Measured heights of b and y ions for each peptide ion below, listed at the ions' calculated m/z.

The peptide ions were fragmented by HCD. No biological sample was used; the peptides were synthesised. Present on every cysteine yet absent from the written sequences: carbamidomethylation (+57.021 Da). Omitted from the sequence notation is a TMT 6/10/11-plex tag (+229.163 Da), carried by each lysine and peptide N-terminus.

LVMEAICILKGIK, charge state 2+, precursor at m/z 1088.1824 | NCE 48
343.254 <1000> "b1"
376.276 <250> "y1"
442.323 <640> "b2"
489.360 <40> "y2"
546.381 <170> "y3"
573.363 <340> "b3"
702.406 <630> "b4"
773.443 <460> "b5"
886.527 <170> "b6"
903.639 <80> "y4"
1016.723 <50> "y5"
1046.558 <140> "b7"
1159.642 <40> "b8"

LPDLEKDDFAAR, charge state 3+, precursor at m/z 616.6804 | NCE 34
175.119 <365> "y1"
317.193 <19> "y3"
343.254 <711> "b1"
464.262 <635> "y4"
526.290 <154> "y7++"
555.334 <461> "b3"
577.863 <77> "b6++"
579.289 <250> "y5"
590.812 <38> "y8++"
635.376 <346> "b7++"
647.354 <885> "y9++"
668.418 <38> "b4"
692.890 <827> "b8++"
694.315 <38> "y6"
704.867 <38> "y10++"
753.393 <1000> "y11++"
766.424 <135> "b9++"
797.461 <38> "b5"
801.943 <173> "b10++"
837.461 <212> "b11++"

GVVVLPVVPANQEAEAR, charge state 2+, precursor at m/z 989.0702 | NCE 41
175.119 <150> "y1"
246.156 <240> "y2"
287.192 <380> "b1"
375.199 <20> "y3"
386.260 <820> "b2"
446.236 <130> "y4"
485.328 <1000> "b3"
493.239 <10> "y9++"
575.278 <30> "y5"
584.397 <620> "b4"
697.481 <220> "b5"
703.337 <30> "y6"
794.534 <10> "b6"
817.380 <10> "y7"
888.417 <10> "y8"
893.602 <40> "b7"
985.470 <110> "y9"
992.671 <20> "b8"
1084.538 <20> "y10"
1183.607 <20> "y11"
1280.659 <210> "y12"
1393.743 <50> "y13"
1492.812 <30> "y14"

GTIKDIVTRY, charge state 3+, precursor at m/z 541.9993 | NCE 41
182.081 <30> "y1"
287.192 <50> "b1"
338.182 <30> "y2"
388.239 <80> "b2"
429.794 <60> "b4++"
439.230 <20> "y3"
487.308 <1000> "b5++"
501.323 <50> "b3"
538.298 <30> "y4"
543.850 <280> "b6++"
562.337 <20> "y7++"
593.384 <120> "b7++"
618.879 <20> "y8++"
643.908 <90> "b8++"
651.382 <280> "y5"
669.403 <20> "y9++"
766.409 <60> "y6"

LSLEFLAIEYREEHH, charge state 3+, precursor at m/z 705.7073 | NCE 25
156.077 <530> "y1"
293.136 <60> "y2"
343.254 <40> "b1"
422.178 <30> "y3"
435.696 <70> "y6++"
556.760 <30> "y8++"
592.278 <30> "y9++"
672.413 <70> "b4"
819.481 <110> "b5"
847.472 <100> "b12++"
911.993 <270> "b13++"
980.523 <1000> "b14++"
999.428 <70> "y7"
1003.603 <60> "b7"
1183.549 <30> "y9"

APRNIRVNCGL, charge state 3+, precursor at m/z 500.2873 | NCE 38
132.102 <372> "y1"
189.123 <218> "y2"
277.684 <256> "b3++"
301.207 <359> "b1"
334.706 <103> "b4++"
349.154 <103> "y3"
391.248 <115> "b5++"
469.298 <51> "b6++"
518.833 <90> "b7++"
554.361 <38> "b3"
575.854 <192> "b8++"
599.827 <103> "y10++"
655.869 <26> "b9++"
684.380 <1000> "b10++"
718.366 <90> "y6"
831.451 <51> "y7"
945.493 <90> "y8"

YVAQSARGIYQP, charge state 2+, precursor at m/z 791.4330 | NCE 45
116.071 <320> "y1"
393.234 <1000> "b1"
492.302 <550> "b2"
503.288 <100> "b7++"
531.798 <70> "b8++"
563.339 <510> "b3"
588.340 <90> "b9++"
691.398 <400> "b4"
733.399 <50> "y6"
778.430 <270> "b5"
804.436 <70> "y7"
849.467 <160> "b6"
891.468 <50> "y8"
1019.527 <60> "y9"
1090.564 <150> "y10"
1189.632 <80> "y11"

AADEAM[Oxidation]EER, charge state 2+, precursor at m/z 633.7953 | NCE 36
175.119 <700> "y1"
301.207 <250> "b1"
304.162 <1000> "y2"
372.244 <150> "b2"
433.204 <110> "y3"
487.271 <760> "b3"
616.314 <440> "b4"
651.277 <50> "y5"
687.351 <480> "b5"
780.319 <130> "y6"
834.386 <120> "b6"
963.429 <60> "b7"
966.383 <30> "y8"
1092.472 <50> "b8"

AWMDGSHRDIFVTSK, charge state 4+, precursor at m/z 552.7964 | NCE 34
232.158 <30> "y2++"
282.681 <60> "y3++"
301.207 <50> "b1"
376.276 <400> "y1"
429.203 <270> "b9+++"
463.308 <790> "y2"
466.898 <170> "b10+++"
487.287 <70> "b2"
515.921 <90> "b11+++"
548.943 <20> "b12+++"
564.355 <1000> "y3"
582.626 <10> "b13+++"
585.787 <20> "b8++"
618.327 <50> "b3"
643.301 <530> "b9++"
663.424 <140> "y4"
699.843 <480> "b10++"
733.354 <150> "b4"
738.412 <40> "y11++"
773.377 <820> "b11++"
790.376 <20> "b5"
795.925 <30> "y12++"
822.911 <160> "b12++"

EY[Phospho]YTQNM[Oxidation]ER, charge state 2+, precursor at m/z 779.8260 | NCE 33
175.119 <1000> "y1"
304.162 <250> "y2"
359.213 <520> "b1"
451.197 <130> "y3"
565.240 <130> "y4"
602.242 <240> "b2"
693.298 <100> "y5"
765.306 <470> "b3"
794.346 <130> "y6"
866.353 <230> "b4"
957.409 <50> "y7"
994.412 <370> "b5"
1108.455 <340> "b6"
1200.439 <80> "y8"
1384.533 <190> "b8"

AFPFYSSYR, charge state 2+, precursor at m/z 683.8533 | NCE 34
175.119 <610> "y1"
301.207 <990> "b1"
338.182 <100> "y2"
425.214 <60> "y3"
448.276 <1000> "b2"
460.219 <50> "y7++"
512.246 <80> "y4"
533.753 <20> "y8++"
545.328 <30> "b3"
692.397 <500> "b4"
822.378 <80> "y6"
855.460 <200> "b5"
919.431 <720> "y7"
942.492 <140> "b6"
1029.524 <120> "b7"
1066.499 <290> "y8"
1192.588 <70> "b8"

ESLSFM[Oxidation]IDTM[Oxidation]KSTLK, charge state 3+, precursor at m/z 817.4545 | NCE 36
359.213 <765> "b1"
376.276 <1000> "y1"
446.245 <588> "b2"
489.360 <412> "y2"
517.852 <353> "y5++"
559.329 <529> "b3"
590.407 <353> "y3"
591.370 <177> "y6++"
641.894 <529> "y7++"
646.361 <765> "b4"
677.440 <529> "y4"
699.407 <59> "y8++"
793.429 <529> "b5"
940.465 <177> "b6"
1046.575 <59> "y14++"
1168.576 <235> "b8"